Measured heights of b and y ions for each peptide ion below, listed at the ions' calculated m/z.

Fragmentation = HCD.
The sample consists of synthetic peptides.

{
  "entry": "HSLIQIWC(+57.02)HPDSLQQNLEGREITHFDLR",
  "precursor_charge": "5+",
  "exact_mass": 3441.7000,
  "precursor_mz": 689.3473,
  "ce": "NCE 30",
  "peaks": {"175.119": [24, "y1"], "225.098": [32, "b2"], "288.203": [100, "y2"], "290.166": [8, "b5²⁺"], "338.182": [13, "b3"], "344.182": [16, "y8³⁺"], "344.182": [16, "y5²⁺"], "394.706": [8, "y6²⁺"], "403.230": [6, "y3"], "439.748": [6, "b7²⁺"], "451.266": [16, "b4"], "495.932": [6, "y12³⁺"], "550.298": [29, "y4"], "579.325": [19, "b5"], "588.293": [17, "b9²⁺"], "619.318": [13, "y15³⁺"], "622.331": [18, "y10²⁺"], "657.013": [9, "y16³⁺"], "686.852": [44, "y11²⁺"], "687.357": [45, "y5"], "692.409": [15, "b6"], "694.332": [7, "b11²⁺"], "724.366": [9, "y18³⁺"], "737.848": [22, "b12²⁺"], "743.394": [49, "y12²⁺"], "756.717": [46, "y19³⁺"], "788.405": [11, "y6"], "794.390": [25, "b13²⁺"], "800.416": [56, "y13²⁺"], "802.403": [22, "y20³⁺"], "858.420": [32, "b14²⁺"], "864.445": [39, "y14²⁺"], "919.457": [16, "b23³⁺"], "922.449": [14, "b15²⁺"], "928.474": [24, "y15²⁺"], "955.468": [13, "y23³⁺"], "985.016": [16, "y16²⁺"], "1038.519": [15, "b8"]}
}

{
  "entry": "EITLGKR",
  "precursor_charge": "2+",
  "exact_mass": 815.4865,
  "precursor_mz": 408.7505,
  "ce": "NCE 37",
  "peaks": {"175.119": [86, "y1"], "237.163": [6, "y4²⁺"], "243.134": [8, "b2"], "287.687": [9, "y5²⁺"], "303.214": [8, "y2"], "360.235": [83, "y3"], "473.319": [43, "y4"], "574.367": [100, "y5"], "687.451": [3, "y6"]}
}

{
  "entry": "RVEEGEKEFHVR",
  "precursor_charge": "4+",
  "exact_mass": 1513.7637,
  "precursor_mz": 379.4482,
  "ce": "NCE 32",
  "peaks": {"175.119": [44, "y1"], "193.113": [1, "b3²⁺"], "206.127": [32, "y3²⁺"], "256.177": [72, "b2"], "272.489": [2, "y6³⁺"], "274.187": [76, "y2"], "279.661": [18, "y4²⁺"], "334.510": [15, "y8³⁺"], "344.182": [5, "y5²⁺"], "350.667": [3, "b6²⁺"], "385.219": [100, "b3"], "408.230": [27, "y6²⁺"], "411.246": [53, "y3"], "414.535": [2, "b10³⁺"], "414.714": [1, "b7²⁺"], "472.751": [2, "y7²⁺"], "479.235": [13, "b8²⁺"], "501.262": [17, "y8²⁺"], "514.262": [27, "b4"], "552.770": [5, "b9²⁺"], "558.315": [67, "y4"], "565.783": [2, "y9²⁺"], "571.283": [22, "b5"], "621.299": [4, "b10²⁺"], "630.304": [1, "y10²⁺"], "687.357": [62, "y5"], "700.326": [18, "b6"], "815.452": [12, "y6"], "828.421": [4, "b7"], "944.495": [1, "y7"], "957.464": [1, "b8"], "1001.516": [1, "y8"]}
}

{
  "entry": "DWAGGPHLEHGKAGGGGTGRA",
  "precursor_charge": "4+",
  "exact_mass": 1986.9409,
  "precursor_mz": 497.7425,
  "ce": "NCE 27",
  "peaks": {"302.114": [13, "b2"], "373.151": [1, "b3"], "416.225": [1, "y10²⁺"], "444.736": [2, "y11²⁺"], "501.259": [3, "y16³⁺"], "513.265": [2, "y12²⁺"], "518.268": [1, "y6"], "520.266": [5, "y17³⁺"], "539.273": [37, "y18³⁺"], "562.952": [100, "y19³⁺"], "575.290": [1, "y7"], "577.787": [2, "y13²⁺"], "632.311": [4, "y8"], "634.329": [2, "y14²⁺"], "702.858": [1, "y15²⁺"], "703.348": [5, "y9"]}
}